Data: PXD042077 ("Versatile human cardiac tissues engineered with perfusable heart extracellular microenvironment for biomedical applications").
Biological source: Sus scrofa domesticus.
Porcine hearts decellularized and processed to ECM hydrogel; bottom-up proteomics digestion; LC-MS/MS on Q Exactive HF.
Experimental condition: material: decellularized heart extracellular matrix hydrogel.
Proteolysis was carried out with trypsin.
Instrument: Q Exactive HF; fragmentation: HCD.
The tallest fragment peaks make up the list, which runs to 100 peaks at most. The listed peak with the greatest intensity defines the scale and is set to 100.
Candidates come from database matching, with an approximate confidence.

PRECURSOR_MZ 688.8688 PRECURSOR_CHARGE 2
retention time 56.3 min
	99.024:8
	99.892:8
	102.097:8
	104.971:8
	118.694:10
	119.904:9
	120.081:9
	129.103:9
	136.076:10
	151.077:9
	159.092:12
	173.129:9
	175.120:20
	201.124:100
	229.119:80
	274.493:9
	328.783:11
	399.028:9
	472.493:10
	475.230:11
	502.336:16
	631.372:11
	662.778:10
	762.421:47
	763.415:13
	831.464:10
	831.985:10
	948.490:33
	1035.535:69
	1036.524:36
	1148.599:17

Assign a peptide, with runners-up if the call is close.
DLLSWMETIIR (confidence 99%)

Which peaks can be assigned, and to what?
159.092 is imm(W); 175.120 is y1; 201.124 is a2; 229.119 is b2; 502.336 is y4; 631.372 is y5; 762.421 is y6; 948.490 is y7; 1035.535 is y8; 1148.599 is y9

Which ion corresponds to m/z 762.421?
The peak at m/z 762.421 belongs to y6, i.e. the last 6 residues (METIIR), charge 1+.